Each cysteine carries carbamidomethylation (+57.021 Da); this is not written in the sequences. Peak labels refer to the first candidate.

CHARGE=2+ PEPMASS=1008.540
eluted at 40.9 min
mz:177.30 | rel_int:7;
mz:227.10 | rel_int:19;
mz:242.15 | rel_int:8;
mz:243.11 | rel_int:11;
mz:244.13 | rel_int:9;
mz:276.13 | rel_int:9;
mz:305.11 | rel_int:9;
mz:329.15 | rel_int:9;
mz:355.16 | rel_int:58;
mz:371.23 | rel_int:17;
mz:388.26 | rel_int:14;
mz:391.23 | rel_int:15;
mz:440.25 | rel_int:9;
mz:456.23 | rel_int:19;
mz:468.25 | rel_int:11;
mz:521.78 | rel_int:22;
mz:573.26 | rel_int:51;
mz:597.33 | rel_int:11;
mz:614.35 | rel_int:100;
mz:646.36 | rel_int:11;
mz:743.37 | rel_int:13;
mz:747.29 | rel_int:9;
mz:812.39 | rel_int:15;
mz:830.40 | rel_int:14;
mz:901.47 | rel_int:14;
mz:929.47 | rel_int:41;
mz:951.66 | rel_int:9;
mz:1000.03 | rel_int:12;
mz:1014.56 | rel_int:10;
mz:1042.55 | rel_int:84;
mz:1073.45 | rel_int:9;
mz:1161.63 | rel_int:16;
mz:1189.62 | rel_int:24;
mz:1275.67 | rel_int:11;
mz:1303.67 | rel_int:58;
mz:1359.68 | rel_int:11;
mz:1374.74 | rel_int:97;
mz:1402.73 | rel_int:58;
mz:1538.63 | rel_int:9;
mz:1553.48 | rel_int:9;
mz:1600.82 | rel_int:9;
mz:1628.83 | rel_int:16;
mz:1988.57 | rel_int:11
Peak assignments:
  227.10 PE internal
  242.15 QL internal
  355.16 PEQ internal
  371.23 y3-NH3
  388.26 y3
  456.23 b9-H2O++
  468.25 PEQL internal
  521.78 b10++
  573.26 b5
  597.33 y5-NH3
  614.35 y5
  743.37 b7
  812.39 b8-H2O
  830.40 b8
  901.47 a9
  929.47 b9
  1000.03 p-NH3++
  1014.56 a10
  1042.55 b10
  1161.63 a11
  1189.62 b11
  1275.67 a12
  1303.67 b12
  1374.74 a13
  1402.73 b13
  1628.83 b15
ID: RETADAVSVLFNVPEQLK
Estimated confidence: confident, 99%
Modified residues: none | Explained intensity: 83% | Backbone bonds with an ion: 9 of 17 | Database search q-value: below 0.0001 | Precursor neutral mass: 2015.065 Da

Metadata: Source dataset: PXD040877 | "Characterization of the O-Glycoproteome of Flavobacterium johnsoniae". Sample: Flavobacterium johnsoniae UW101. Proteins were digested with trypsin. The data come from Orbitrap Fusion Lumos.